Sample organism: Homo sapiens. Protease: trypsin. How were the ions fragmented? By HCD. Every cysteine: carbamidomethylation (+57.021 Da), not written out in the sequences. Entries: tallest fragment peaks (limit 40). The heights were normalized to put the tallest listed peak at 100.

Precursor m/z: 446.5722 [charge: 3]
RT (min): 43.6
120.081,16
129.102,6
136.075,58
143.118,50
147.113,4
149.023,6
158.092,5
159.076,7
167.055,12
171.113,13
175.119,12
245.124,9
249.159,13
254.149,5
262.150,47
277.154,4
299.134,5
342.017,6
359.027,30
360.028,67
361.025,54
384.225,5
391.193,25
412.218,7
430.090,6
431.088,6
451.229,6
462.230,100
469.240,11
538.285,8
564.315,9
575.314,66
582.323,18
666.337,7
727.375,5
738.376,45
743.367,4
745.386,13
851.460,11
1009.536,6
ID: GLGTGTLYIAESR (prob. 0.99)
Modifications: none | Matched intensity: 65% | Protein: Methylosome subunit pICln (CLNS1A, P54105) | Location: 31-43 | Species: Homo sapiens
Annotated peaks: y4 = 462.230; y5 = 575.314; immonium Y = 136.075; a2 = 143.118; y2 = 262.150; y6 = 738.376; y3 = 391.193; b7-H2O = 582.323; b2 = 171.113; b8-H2O = 745.386; internal LY-CO = 249.159; y1 = 175.119; y7 = 851.460; b6-H2O = 469.240; y2-NH3 = 245.124; internal GT = 159.076; y9 = 1009.536; y1-NH3 = 158.092; internal LY = 277.154